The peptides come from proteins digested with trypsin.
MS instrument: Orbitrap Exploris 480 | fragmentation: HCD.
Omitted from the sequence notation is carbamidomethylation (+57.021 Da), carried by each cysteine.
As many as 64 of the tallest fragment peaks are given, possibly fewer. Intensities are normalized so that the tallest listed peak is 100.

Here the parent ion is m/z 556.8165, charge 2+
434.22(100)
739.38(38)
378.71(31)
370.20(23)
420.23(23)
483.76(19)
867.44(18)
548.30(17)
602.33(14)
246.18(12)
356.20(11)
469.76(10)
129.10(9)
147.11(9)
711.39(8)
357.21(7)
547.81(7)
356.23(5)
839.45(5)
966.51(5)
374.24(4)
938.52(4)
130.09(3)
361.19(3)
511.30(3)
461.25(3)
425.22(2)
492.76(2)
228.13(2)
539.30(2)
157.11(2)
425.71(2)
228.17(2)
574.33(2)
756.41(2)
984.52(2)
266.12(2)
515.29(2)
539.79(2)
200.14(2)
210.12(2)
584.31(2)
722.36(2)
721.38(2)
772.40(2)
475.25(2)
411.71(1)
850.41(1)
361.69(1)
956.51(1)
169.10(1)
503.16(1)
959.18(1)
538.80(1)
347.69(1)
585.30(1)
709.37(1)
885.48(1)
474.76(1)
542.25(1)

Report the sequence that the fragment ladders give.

For the precursor at m/z 556.8165 in charge state 2+, the neutral mass is 1111.618 Da.

Start at 19.018 (water plus a proton) and follow the y series from the C-terminus:
y1 147.11: +128.09 = K
y2 246.18: +99.07 = V
y3 374.24: +128.06 = Q
y4 511.30: +137.06 = H
y? 772.40: +261.10 = maybe F + N; order not shown
y? 885.48: +113.08 = L/I
y? 956.51: +71.03 = A
From the end of the y ladder to the whole peptide (MH+): 156.12 = R

From a start of one proton (1.007), the b ions read from the N-terminal end:
b? 515.29: +514.28 = a gap that this step does not resolve
b? 602.33: +87.04 = S
b? 739.38: +137.05 = H
b? 867.44: +128.06 = Q
b? 966.51: +99.07 = V
Gap between the last b ion and the whole peptide (MH+, less water): 128.11 = K

Joining the ladders at b 515.29 and y 772.40: 174.06 = tentatively S + S

Putting the steps together: RAL{174.06}SHQVK. This is not a full sequence. Each L may be isoleucine.

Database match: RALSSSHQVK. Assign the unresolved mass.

Gap 174.06 -> SS (174.064)
The whole peptide comes to 1111.610 Da, against 1111.618 measured.

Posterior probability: 90%
Assigned peaks: y1 (147.11) | y2 (246.18) | y3 (374.24) | y4 (511.30) | y7 (772.40) | y8 (885.48) | y9 (956.51) | b5 (515.29) | b6 (602.33) | b7 (739.38) | b7++ (370.20) | b8 (867.44) | b8++ (434.22) | b9 (966.51) | b9++ (483.76) | y1-H2O (129.10) | y1-NH3 (130.09) | y2-H2O (228.17) | y3-H2O (356.23) | y3-NH3 (357.21) | y9-H2O++ (469.76) | b6-H2O (584.31) | b6-NH3 (585.30) | b7-H2O (721.38) | b7-NH3 (722.36) | b7-H2O++ (361.19) | b8-NH3 (850.41) | b8-H2O++ (425.22) | b8-NH3++ (425.71) | b9-H2O++ (474.76) | b9-NH3++ (475.25) | a6 (574.33) | a7 (711.39) | a8 (839.45) | a9 (938.52) | p-H2O++ (547.81) | p-NH3++ (548.30) | int(QV-CO) (200.14) | int(QV) (228.13) | int(HQ) (266.12)